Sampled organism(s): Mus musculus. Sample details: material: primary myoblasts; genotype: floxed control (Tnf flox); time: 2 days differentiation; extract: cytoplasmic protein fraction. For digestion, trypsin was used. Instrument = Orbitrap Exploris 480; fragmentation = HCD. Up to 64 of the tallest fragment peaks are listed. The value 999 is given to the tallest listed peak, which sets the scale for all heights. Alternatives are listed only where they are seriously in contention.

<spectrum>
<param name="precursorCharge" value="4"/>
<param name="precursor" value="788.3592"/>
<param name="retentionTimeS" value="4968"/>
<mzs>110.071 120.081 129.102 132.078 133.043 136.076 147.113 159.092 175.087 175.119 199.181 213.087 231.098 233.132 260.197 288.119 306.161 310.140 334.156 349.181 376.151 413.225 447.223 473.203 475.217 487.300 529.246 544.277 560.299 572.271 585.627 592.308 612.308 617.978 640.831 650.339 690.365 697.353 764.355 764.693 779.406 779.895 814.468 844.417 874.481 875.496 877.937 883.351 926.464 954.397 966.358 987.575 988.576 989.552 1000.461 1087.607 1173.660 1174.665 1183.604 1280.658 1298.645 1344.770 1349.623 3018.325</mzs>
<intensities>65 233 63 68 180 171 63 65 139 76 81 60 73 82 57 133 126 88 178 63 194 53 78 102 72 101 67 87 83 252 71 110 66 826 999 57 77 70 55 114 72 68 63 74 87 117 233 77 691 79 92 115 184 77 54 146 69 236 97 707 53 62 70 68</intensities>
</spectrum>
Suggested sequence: FWASMMEAANC(+57.02)PPDYVPPEIFHFHTR
How sure: confident
Mods: carbamidomethylation on C11
Chemical formula: C145H200N36O38S3
Calculated mass: 3149.3986 Da
Precursor error: +2.9 ppm
Backbone bonds with an ion: 13 of 25
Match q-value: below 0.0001
What each peak is: {"y1": 175.119, "y3": 413.225, "y4": 560.299, "y5": 697.353, "y5^2+": 349.181, "y6": 844.417, "y9": 1183.604, "y9^2+": 592.308, "y10": 1280.658, "y10^2+": 640.831, "y11^2+": 690.365, "y14^2+": 877.937, "y14^3+": 585.627, "y15^2+": 926.464, "y15^3+": 617.978, "b2": 334.156, "b7": 883.351, "b8": 954.397, "a2": 306.161, "int(PD)": 213.087, "int(PPD)": 310.140, "int(PDY)": 376.151, "int(PPDY)": 473.203, "int(PDYV)": 475.217, "int(PPDYV)": 572.271, "H immonium": 110.071, "F immonium": 120.081, "C(cam) immonium": 133.043, "Y immonium": 136.076, "W immonium": 159.092}